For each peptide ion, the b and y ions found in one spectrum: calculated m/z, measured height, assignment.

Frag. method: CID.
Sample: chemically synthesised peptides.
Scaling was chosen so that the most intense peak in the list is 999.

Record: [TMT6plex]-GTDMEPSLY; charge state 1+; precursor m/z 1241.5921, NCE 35
388.239 20 b2
479.250 10 y4
503.266 490 b3
634.307 180 b4
763.349 999 b5
860.402 50 b6
947.434 180 b7
1060.518 480 b8

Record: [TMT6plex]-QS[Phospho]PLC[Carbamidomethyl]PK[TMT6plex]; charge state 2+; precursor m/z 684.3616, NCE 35
358.229 60 b1
376.276 60 y1
473.328 400 y2
525.227 140 b2
622.280 20 b3
633.359 120 y3
735.364 60 b4
746.443 10 y4
843.496 999 y5
895.395 130 b5
992.447 30 b6
1010.494 20 y6

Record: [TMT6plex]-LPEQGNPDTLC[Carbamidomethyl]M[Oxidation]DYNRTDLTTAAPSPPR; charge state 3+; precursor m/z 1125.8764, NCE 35
343.254 77 b1
553.309 38 y5
830.426 269 y15²⁺
868.473 115 b6
887.940 38 y16²⁺
897.479 77 y9
1010.563 269 y10
1041.473 154 y18²⁺
1075.496 77 b16²⁺
1080.552 307 b8
1098.015 192 y19²⁺
1148.538 346 y20²⁺
1183.533 269 b18²⁺
1254.578 77 y22²⁺
1340.110 77 y24²⁺
1376.641 38 b22²⁺
1382.739 77 y13
1404.140 77 y25²⁺
1412.160 77 b23²⁺
1504.202 38 b25²⁺
1517.188 999 y27²⁺
1601.750 38 b12
1659.845 38 y15
1716.777 77 b13

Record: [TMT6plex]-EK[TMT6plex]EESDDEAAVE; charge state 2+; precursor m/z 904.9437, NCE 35
588.811 90 b6²⁺
646.325 320 b7²⁺
710.846 200 b8²⁺
746.364 390 b9²⁺
781.883 999 b10²⁺
831.417 569 b11²⁺
845.513 20 b3
974.556 10 b4
1176.615 10 b6
1291.642 10 b7
1562.759 10 b10